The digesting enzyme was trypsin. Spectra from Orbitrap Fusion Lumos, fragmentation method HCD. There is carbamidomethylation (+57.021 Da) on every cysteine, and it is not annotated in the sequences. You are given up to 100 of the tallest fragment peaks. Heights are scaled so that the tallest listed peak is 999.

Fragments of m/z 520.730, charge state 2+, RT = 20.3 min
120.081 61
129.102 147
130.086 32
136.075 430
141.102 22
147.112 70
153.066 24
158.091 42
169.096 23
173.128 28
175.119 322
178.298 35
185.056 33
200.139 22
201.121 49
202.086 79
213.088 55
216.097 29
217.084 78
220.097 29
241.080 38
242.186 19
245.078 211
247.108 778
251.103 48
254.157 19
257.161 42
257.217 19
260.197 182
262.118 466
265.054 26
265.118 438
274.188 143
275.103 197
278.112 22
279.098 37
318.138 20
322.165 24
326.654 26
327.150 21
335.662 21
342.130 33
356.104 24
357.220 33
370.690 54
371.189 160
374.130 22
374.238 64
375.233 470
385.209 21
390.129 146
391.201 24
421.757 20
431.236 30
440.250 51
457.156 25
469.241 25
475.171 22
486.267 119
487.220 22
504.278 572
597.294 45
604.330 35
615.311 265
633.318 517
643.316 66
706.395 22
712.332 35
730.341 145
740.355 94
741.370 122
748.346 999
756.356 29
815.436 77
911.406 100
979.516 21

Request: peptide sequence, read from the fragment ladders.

Given a precursor m/z of 520.730 and a charge of 2+, the neutral mass equals 1039.445 Da.

y series, read from the C-terminus, beginning at water plus a proton (19.018):
y1 175.119: +156.101 = R
y2 274.188: +99.069 = V
y3 375.233: +101.045 = T
y4 504.278: +129.045 = E
y5 633.318: +129.040 = E
y6 748.346: +115.028 = D
y7 911.406: +163.060 = Y
From the final y ion to the whole peptide (MH+): 129.05 = E

For the matched peptide, EYDEETVR, the calculated mass is 1039.446 Da.

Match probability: 99%
Explained peaks: 748.35 y6; 504.28 y4; 633.32 y5; 375.23 y3; 265.12 a2; 136.08 Y immonium; 175.12 y1; 615.31 y5-H2O; 245.08 int DE; 275.10 b2-H2O; 390.13 b3-H2O; 730.34 y6-H2O; 274.19 y2; 486.27 y4-H2O; 911.41 y7; 201.12 int TV; 251.10 int YD-CO; 257.16 y2-NH3; 158.09 y1-NH3; 279.10 int YD; 357.22 y3-H2O; 173.13 int TV-CO